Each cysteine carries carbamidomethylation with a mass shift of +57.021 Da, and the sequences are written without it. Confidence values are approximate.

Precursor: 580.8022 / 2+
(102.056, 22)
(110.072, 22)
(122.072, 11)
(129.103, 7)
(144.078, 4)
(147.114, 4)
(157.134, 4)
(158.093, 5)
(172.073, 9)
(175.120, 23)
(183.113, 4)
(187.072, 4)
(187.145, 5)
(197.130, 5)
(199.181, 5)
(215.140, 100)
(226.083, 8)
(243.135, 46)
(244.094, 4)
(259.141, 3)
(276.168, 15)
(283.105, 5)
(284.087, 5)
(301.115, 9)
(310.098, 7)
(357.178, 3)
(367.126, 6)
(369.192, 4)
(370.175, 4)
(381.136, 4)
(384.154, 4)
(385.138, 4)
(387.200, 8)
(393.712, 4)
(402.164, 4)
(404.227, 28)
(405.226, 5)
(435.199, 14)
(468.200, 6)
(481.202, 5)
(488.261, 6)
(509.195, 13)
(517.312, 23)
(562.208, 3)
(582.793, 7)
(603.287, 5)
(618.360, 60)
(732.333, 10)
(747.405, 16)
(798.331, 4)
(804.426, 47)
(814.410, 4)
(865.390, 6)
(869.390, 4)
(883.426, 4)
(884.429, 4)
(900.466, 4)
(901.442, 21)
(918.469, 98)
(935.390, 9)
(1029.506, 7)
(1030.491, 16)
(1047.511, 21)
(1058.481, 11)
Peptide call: LENGETIQTR
Assignment confidence: high, 99%
Molecular formula: C47H81N15O19
Theoretical neutral mass: 1159.5833 Da
Cleavages seen: 9 of 9
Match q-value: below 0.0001
Source protein: Ubiquinone biosynthesis monooxygenase COQ6, mitochondrial (COQ6, Q5AHZ4)
Neutral mass: 1159.590 Da
Stretches of unproven order: none
What each peak is: [(102.056, "imm E"), (144.078, "internal NG-CO"), (158.093, "y1-NH3"), (172.073, "internal NG"), (175.120, "y1"), (187.072, "internal GE"), (215.140, "a2"), (226.083, "internal EN-H2O"), (243.135, "b2"), (244.094, "internal EN"), (259.141, "y2-NH3"), (276.168, "y2"), (283.105, "internal ENG-H2O"), (301.115, "internal ENG"), (357.178, "b3"), (387.200, "y3-NH3"), (393.712, "y7-H2O^2+"), (402.164, "internal NGET"), (404.227, "y3"), (517.312, "y4"), (618.360, "y5"), (747.405, "y6"), (804.426, "y7"), (900.466, "y8-H2O"), (901.442, "y8-NH3"), (918.469, "y8"), (1029.506, "y9-H2O"), (1030.491, "y9-NH3"), (1047.511, "y9")]

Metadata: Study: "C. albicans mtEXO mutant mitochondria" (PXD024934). Sampled organism(s): Candida albicans. Conditions of this sample: material: isolated mitochondria; extract: FASP trypsin digest. Protein digestion was performed with trypsin. Precursors were fragmented using HCD; instrument: LTQ Orbitrap Elite.